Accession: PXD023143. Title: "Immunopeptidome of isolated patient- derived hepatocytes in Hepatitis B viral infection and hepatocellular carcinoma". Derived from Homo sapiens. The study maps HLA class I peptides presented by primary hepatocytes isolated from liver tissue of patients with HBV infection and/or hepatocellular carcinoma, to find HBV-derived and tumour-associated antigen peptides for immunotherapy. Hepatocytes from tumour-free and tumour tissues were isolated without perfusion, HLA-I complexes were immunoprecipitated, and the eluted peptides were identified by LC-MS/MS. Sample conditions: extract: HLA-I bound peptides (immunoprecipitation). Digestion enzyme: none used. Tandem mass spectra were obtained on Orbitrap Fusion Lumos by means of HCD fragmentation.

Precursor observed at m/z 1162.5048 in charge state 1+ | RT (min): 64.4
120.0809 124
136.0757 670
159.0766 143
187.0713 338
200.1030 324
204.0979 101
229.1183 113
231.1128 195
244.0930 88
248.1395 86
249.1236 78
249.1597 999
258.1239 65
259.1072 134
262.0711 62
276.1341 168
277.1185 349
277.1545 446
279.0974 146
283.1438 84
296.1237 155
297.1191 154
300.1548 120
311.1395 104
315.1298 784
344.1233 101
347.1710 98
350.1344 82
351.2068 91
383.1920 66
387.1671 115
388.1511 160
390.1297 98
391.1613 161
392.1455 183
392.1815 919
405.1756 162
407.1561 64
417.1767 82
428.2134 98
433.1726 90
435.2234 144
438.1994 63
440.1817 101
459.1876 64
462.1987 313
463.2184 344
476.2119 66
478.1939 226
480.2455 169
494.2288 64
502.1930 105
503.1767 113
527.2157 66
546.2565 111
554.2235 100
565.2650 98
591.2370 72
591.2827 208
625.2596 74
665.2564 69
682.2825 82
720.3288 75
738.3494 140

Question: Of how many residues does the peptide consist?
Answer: 9 residues in total.

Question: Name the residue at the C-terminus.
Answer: Residue: tyrosine (Y).

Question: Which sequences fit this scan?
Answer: YIDAQFENY
Conf.: confident, 99%
Alternatives: nothing close

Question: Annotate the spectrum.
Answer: 296.1237 is y2, 277.1545 is b2, 392.1815 is b3, 463.2184 is b4, 591.2827 is b5, 738.3494 is b6, 407.1561 is y3-H2O, 554.2235 is y4-H2O, 682.2825 is y5-H2O, 720.3288 is b6-H2O, 249.1597 is a2, 435.2234 is a4, 300.1548 is internal-IDA, 315.1298 is internal-DAQ, 347.1710 is internal-AQF, 387.1671 is internal-QFE-H2O, 391.1613 is internal-FEN, 405.1756 is internal-QFE, 428.2134 is internal-IDAQ, 462.1987 is internal-DAQF, 476.2119 is internal-AQFE, 120.0809 is F immonium, 136.0757 is Y immonium

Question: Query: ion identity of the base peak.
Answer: At m/z 249.1597: a2, corresponding to the first 2 residues (YI), charge 1+, minus CO.

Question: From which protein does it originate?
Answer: Septin-8 (SEPTIN8, Q92599), residues 123 to 131.

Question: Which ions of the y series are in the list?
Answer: y2.

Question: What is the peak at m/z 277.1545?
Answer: The peak at m/z 277.1545 comes from b2, that is, the first 2 residues (YI), charge 1+.